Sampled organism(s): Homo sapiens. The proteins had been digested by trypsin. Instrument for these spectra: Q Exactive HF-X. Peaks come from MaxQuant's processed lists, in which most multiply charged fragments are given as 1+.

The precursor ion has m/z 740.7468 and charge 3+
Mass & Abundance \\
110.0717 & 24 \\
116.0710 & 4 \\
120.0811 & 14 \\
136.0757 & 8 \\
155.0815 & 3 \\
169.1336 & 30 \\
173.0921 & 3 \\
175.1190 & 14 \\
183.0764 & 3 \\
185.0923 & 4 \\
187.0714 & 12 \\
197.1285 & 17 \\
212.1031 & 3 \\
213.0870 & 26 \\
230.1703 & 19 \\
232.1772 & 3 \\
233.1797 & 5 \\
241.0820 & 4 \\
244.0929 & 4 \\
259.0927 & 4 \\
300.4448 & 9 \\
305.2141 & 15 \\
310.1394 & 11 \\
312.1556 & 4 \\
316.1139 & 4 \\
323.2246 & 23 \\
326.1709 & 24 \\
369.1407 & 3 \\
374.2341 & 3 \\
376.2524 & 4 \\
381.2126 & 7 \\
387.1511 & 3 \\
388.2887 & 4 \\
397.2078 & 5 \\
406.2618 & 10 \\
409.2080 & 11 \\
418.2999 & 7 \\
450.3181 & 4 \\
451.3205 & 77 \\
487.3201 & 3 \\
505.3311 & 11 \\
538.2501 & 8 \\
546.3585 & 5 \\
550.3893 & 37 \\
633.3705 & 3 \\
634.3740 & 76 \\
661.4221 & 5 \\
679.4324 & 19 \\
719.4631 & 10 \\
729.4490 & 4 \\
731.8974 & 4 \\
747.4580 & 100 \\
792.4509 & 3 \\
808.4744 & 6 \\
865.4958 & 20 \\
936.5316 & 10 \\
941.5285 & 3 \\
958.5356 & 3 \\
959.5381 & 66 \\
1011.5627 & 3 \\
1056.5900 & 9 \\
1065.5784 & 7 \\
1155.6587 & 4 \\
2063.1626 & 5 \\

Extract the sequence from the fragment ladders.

Precursor m/z 740.7468 at 3+ works out to 2219.219 Da neutral mass.

y ladder, read from the C-terminal end, beginning with water plus a proton (19.018):
y1 451.3205: +432.3027 = K(+304.21)
y2 550.3893: +99.0688 = V
y3 679.4324: +129.0431 = E
y4 808.4744: +129.0420 = E
y5 865.4958: +57.0214 = G
y6 936.5316: +71.0358 = A
y7 1065.5784: +129.0468 = E
Beyond the last y ion, up to the whole peptide (MH+): 1154.65 = unidentified residues

b ladder, starting at 1.007 for a proton, read from the N-terminus:
b1 406.2618: +405.2545 = T with the terminal +304.21
b2 505.3311: +99.0693 = V
b3 634.3740: +129.0429 = E
b4 747.4580: +113.0840 = L/I
b6 959.5381: +212.0801 = a gap that may be D + P (this step gives no order)
b7 1056.5900: +97.0519 = P
b8 1155.6587: +99.0687 = V

The steps fix [TMTpro]-TVEL(212.0801 Da)PVEAGEEVK[TMTpro], where a mass stands for residues that they leave open. I and L are not distinguished.

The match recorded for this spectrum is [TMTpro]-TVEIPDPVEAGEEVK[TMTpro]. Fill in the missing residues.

212.0801 = PD (calculated 212.080)
The peptide's calculated mass is 2219.218 Da.

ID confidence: 99%
Marked peaks: 451.32 y(1), 550.39 y(2), 679.43 y(3), 808.47 y(4), 865.50 y(5), 936.53 y(6), 1065.58 y(7), 406.26 b(1), 505.33 b(2), 634.37 b(3), 747.46 b(4), 959.54 b(6), 1056.59 b(7), 1155.66 b(8), 661.42 y(3)-18, 487.32 b(2)-18, 729.45 b(4)-18, 941.53 b(6)-18, 719.46 a(4), 169.13 PV-28 internal, 185.09 PD-28 internal, 187.07 GE internal, 197.13 PV internal, 213.09 PD internal, 241.08 EE-18 internal, 259.09 EE internal, 310.14 PDP internal, 312.16 DPV internal, 316.11 GEE internal, 326.17 IPD internal, 387.15 EAGE internal, 397.21 PVEA internal, 409.21 PDPV internal, 538.25 PDPVE internal, 305.21 cleaved tag